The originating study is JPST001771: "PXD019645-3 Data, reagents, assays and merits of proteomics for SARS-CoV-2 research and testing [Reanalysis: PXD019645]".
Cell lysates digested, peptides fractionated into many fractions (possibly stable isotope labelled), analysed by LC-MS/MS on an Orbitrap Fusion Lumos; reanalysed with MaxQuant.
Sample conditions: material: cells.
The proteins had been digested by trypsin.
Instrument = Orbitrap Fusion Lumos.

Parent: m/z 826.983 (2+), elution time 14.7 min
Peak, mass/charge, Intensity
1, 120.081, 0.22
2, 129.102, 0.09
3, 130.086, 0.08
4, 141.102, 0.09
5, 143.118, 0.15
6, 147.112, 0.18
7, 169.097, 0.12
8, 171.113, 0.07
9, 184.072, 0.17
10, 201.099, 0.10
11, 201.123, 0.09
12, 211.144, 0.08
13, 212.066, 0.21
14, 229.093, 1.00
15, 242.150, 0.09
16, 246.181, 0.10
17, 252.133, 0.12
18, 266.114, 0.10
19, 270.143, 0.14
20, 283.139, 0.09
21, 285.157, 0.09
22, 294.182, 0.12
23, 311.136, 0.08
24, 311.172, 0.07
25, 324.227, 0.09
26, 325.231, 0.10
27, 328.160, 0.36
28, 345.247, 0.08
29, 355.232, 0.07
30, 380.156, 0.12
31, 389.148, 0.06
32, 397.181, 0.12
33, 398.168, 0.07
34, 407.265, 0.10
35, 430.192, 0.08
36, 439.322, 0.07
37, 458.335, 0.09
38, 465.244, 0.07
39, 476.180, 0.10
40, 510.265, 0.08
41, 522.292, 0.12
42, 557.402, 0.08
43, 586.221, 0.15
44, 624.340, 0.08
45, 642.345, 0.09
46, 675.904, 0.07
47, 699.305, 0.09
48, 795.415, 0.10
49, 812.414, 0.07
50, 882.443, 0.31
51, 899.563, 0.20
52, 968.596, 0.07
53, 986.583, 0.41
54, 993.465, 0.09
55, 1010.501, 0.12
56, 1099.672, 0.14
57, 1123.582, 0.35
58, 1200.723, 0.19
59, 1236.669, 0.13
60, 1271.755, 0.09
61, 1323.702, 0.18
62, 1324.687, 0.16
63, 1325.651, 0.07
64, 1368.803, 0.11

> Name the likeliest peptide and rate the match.
GLNPATLSGGIDVLVVK
Reliability: high

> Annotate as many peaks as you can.
y10+ = 986.58 | y9+ = 899.56 | y12+ = 1200.72 | y1+ = 147.11 | a2+ = 143.12 | int PAT = 270.14 | y11+ = 1099.67 | int PAT-H2O = 252.13 | y14+ = 1368.80 | y2+ = 246.18 | int NPA = 283.14 | y1-H2O+ = 129.10 | y13+ = 1271.76 | y4+ = 458.34 | b3+ = 285.16 | y1-NH3+ = 130.09 | y3+ = 345.25 | y5+ = 557.40 | b2+ = 171.11 | y14-H2O++ = 675.90 | y10-H2O+ = 968.60

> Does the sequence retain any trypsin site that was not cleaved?
No, none.

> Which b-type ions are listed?
b2 and b3.

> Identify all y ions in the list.
y1, y2, y3, y4, y5, y9, y10, y11, y12, y13 and y14.

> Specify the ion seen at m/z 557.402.
Peak at m/z 557.402, assigned y5+: the last 5 residues (VLVVK), charge 1+.